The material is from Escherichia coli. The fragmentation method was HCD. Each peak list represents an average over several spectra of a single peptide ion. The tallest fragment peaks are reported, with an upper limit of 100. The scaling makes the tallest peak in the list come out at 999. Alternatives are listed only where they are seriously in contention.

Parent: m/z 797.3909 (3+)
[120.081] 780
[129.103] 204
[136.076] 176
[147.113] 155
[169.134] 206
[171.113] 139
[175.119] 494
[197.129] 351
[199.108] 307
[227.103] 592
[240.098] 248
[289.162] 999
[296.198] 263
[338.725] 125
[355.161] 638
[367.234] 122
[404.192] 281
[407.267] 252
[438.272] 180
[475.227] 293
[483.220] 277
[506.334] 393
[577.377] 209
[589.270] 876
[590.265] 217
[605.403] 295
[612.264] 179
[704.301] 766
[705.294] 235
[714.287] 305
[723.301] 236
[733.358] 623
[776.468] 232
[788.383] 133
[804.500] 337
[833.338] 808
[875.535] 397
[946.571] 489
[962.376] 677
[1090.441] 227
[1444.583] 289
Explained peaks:
- 175.119: y(1) +R
- 289.162: y(2) +N
- 404.192: y(3) +D
- 475.227: y(4) +A
- 589.270: y(5) +N
- 704.301: y(6) +N(deam)
- 833.338: y(7) +E
- 962.376: y(8) +E
- 1090.441: y(9) +Q
- 1444.583: y(12) +PEQ
- 197.129: b(2) +VP
- 407.267: b(4) +LP
- 506.334: b(5) +V
- 605.403: b(6) +V
- 804.500: b(8) +AQ
- 875.535: b(9) +A
- 946.571: b(10) +A
- 714.287: y(12)-NH3^2+
- 169.134: a(2)
- 171.113: internal VA
- 199.108: internal PE-CO
- 227.103: internal PE
- 296.198: internal PVV
- 355.161: internal PEQ
- 367.234: internal PVVA
- 483.220: internal PEQQ
- 577.377: internal PLPVVA
- 612.264: internal PEQQE
- 590.265: y(5) isotope
- 705.294: y(6) isotope
Ranking:
1) VPLPVVAQAAPEQQEEN(deam)NADNR, probability 80%
2) VPLPVVAQAAPEQQEENN(deam)ADNR, probability 20%